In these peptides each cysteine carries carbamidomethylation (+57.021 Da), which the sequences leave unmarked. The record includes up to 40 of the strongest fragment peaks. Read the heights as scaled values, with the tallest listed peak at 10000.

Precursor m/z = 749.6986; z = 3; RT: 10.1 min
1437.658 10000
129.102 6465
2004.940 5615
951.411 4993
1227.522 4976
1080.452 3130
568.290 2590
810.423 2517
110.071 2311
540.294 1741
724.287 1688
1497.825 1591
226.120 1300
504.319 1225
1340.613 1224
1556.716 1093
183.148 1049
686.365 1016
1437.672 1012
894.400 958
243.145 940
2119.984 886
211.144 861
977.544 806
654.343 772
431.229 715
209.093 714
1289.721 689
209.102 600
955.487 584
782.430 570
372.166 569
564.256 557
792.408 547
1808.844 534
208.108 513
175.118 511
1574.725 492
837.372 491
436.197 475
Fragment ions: y12 (1437.658), y17 (2004.940), y8 (951.411), y10 (1227.522), y9 (1080.452), internal PVSFH (568.290), b7 (810.423), Imm-H (110.071), y5 (724.287), b2-NH3 (226.120), y11 (1340.613), y13-H2O (1556.716), internal PL-CO (183.148), y7 (894.400), b2 (243.145), internal PL (211.144), internal PVSF (431.229), a7 (782.430), internal SFH (372.166), y4 (564.256), b7-H2O (792.408), y15 (1808.844), y1 (175.118), y13 (1574.725), y6 (837.372), y3 (436.197)
Call: KNPVSFHPLFEGGLCQTCR (confidence 99%)
Precursor error: +0.7 ppm | Matched intensity: 73% | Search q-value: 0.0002 | Neutral mass: 2246.074 Da | Order not shown by the fragments: K1-N2, P3-V4, S5-F6, T17-C18

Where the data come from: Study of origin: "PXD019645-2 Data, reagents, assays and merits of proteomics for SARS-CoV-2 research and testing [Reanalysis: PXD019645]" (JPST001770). Cleaved with trypsin. The measurements were made on Orbitrap Fusion Lumos.